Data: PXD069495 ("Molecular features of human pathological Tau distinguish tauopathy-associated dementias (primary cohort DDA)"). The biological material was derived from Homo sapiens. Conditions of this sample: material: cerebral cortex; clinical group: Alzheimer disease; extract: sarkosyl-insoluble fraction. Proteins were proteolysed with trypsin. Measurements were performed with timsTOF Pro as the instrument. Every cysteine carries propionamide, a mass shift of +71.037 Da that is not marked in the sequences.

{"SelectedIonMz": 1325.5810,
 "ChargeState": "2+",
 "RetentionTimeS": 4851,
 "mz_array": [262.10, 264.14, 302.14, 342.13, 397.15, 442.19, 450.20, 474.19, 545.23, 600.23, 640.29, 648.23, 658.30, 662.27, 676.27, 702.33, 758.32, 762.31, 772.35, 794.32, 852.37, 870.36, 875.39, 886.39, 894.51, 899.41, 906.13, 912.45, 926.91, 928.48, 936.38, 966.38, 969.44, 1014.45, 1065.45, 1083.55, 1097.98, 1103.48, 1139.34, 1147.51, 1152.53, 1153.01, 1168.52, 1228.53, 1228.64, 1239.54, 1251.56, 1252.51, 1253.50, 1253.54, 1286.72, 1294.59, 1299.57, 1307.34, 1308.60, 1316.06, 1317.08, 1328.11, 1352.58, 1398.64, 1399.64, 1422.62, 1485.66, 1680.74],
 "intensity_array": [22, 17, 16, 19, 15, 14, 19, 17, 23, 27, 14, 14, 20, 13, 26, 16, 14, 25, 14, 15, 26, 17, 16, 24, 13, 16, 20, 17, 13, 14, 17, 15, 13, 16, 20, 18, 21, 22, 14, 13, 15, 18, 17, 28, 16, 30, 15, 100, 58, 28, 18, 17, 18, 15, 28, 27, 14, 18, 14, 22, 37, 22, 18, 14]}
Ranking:
1. NSVDELNNNVEAVSQTSSSSFQYM, probability 0.90
Modified residues: none; Elemental formula: C109H168N30O45S; Intensity explained: 33%; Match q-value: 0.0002; Precursor neutral mass: 2649.147 Da; Order not shown by the fragments: N1-E5, N9-E11, Q15-T16, S19-M24
Peak labels: 262.10 int(SSS), 450.20 int(SSFQ), 545.23 b5, 640.29 b6-H2O, 658.30 b6, 762.31 y6, 772.35 b7, 886.39 b8, 936.38 y8, 1228.53 b11, 1252.51 y11, 1299.57 b12, 1317.08 prec-NH3++, 1398.64 b13, 1399.64 b13 iso1, 1422.62 y13, 1485.66 b14